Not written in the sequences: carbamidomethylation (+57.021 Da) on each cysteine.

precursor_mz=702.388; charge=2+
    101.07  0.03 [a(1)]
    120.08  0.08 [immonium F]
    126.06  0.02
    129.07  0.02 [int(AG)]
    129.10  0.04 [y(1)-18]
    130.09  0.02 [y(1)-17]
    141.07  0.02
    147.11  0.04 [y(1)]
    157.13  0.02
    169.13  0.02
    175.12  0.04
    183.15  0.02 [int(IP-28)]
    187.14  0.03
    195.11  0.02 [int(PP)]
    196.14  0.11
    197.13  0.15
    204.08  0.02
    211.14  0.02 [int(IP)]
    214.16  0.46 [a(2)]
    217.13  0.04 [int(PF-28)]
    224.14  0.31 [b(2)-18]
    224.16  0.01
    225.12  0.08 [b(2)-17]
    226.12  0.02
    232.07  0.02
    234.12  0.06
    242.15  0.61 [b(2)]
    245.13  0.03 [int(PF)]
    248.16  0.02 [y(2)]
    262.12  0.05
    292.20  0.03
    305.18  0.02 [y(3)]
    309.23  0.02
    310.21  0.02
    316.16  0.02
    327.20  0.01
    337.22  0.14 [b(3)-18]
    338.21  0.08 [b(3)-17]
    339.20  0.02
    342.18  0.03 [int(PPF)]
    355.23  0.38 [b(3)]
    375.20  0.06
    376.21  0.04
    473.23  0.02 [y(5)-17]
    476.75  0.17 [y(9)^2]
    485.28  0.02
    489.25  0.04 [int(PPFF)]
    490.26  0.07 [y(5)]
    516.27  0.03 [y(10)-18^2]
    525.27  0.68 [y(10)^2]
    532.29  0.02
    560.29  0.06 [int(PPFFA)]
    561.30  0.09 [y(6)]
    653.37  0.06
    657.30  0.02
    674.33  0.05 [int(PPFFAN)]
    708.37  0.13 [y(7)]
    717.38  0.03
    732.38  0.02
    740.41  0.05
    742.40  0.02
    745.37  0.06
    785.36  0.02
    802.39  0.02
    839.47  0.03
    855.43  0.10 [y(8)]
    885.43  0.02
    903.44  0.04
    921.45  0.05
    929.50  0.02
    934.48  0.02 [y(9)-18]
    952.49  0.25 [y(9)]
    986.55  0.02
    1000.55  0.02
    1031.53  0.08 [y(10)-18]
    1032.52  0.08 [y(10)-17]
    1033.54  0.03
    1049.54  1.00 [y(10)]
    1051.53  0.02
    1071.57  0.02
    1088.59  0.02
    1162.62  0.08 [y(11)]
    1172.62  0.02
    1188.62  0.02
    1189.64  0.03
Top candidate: QLIPPFFANAGTK
Reliability: 99%
Modified residues: none | Chemical formula: C67H102N16O17 | Theoretical neutral mass: 1402.7609 Da | Bond coverage: 10 of 12 | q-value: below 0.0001 | Species: Frankia alni | Measured neutral mass: 1402.761 Da | Residues whose order the peaks leave open: Q1-L2, N9-A10

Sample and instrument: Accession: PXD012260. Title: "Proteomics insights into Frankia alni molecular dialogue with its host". This sample is of Frankia alni ACN14a origin. Peptides were produced with trypsin as the protease. The mass spectrometer used for acquisition was Q Exactive.